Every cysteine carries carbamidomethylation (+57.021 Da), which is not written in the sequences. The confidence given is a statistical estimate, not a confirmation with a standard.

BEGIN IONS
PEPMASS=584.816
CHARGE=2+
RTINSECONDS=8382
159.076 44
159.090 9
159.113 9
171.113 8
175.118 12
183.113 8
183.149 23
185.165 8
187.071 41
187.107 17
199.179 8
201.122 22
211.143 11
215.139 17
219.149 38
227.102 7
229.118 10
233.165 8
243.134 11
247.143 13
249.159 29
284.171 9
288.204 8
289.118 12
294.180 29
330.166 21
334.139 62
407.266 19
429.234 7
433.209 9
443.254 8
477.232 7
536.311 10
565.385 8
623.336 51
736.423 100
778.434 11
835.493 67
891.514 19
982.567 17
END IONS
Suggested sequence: DAFVISELFK (confidence 99%)
Modified residues: none | Chemical formula: C56H85N11O16 | Explained intensity: 72% | Protein: HD domain-containing protein (aq_1910, O67745) | Organism: Aquifex aeolicus | Peptide ends: one end was not made by the enzyme | Residues whose order the peaks leave open: D1-A2, F9-K10
Marked peaks: 159.076 is a2; 183.113 is internal-IS-H2O; 187.071 is b2; 201.122 is internal-IS; 215.139 is internal-EL-CO; 219.149 is internal-FV-CO; 243.134 is internal-EL; 247.143 is internal-FV; 294.180 is y2; 330.166 is internal-ISE; 334.139 is b3; 407.266 is y3; 429.234 is internal-VISE; 433.209 is b4; 477.232 is internal-SELF; 536.311 is y4; 623.336 is y5; 736.423 is y6; 835.493 is y7; 982.567 is y8

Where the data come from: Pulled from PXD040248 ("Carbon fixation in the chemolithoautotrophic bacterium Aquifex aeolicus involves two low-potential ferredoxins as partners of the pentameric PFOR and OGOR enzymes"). The biological source of the sample is Aquifex aeolicus. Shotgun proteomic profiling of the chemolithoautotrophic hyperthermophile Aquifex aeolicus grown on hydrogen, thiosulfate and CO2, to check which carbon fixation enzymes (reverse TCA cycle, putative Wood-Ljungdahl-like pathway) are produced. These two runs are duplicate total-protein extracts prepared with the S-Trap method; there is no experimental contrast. The sample: strain: VF5; material: cells; medium: SME mineral medium with thiosulfate under H2/CO2; time: late exponential phase; extract: total protein extract (5% SDS), S-Trap digestion. Peptides were produced with trypsin as the protease. Measured on Q Exactive (HCD).